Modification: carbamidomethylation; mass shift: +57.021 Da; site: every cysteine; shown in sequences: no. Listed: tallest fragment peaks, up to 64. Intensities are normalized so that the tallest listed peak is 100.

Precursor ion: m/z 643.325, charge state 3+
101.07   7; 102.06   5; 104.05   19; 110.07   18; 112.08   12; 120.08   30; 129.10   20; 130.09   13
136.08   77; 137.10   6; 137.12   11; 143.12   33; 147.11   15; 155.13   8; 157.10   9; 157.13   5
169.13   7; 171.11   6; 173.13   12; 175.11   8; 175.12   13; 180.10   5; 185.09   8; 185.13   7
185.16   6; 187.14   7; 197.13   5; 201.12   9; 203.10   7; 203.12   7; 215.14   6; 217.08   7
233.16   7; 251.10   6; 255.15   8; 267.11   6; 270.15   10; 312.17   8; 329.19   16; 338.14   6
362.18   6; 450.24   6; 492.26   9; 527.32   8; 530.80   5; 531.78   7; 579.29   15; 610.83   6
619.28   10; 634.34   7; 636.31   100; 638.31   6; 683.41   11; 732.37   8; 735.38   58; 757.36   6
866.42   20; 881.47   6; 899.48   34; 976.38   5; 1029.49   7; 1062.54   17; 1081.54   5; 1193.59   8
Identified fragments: 175.12 (y1) | 329.19 (y3) | 492.26 (y4) | 579.29 (y5) | 636.31 (y6) | 735.38 (y7) | 866.42 (y8) | 683.41 (b6) | 899.48 (b8) | 450.24 (b8^2) | 1062.54 (b9) | 531.78 (b9^2) | 1193.59 (b10) | 255.15 (y2-17) | 312.17 (y3-17) | 619.28 (y6-17) | 881.47 (b8-18) | 171.11 (a2) | 129.10 (internal-VG-28) | 157.10 (internal-VG) | 217.08 (internal-TD) | 251.10 (internal-SY) | 104.05 (imm. M) | 136.08 (imm. Y)
Peptide matches:
  (ac)-GVKIDKTDYMVGSYGPR - 0.90
  GVKIDK(ac)TDYMVGSYGPR - 0.05
Chemical formula: C85H134N22O27S | Bond coverage: 9 of 16 | Protein match: Rho GDP-dissociation inhibitor 1 (ARHGDIA, P52565) | Neutral mass: 1926.953 Da | Residues the ladder does not order: G1-K6, T7-D8, G15-P16

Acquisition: Species of origin: Homo sapiens. Conditions of this sample: material: prostate tissue, FFPE radical prostatectomy; method: Super-SILAC spike-in standard, Q Exactive; extract: whole cell protein extract, FASP digest, SAX fractionation. Digestion was done with trypsin. Fragmentation was carried out by HCD.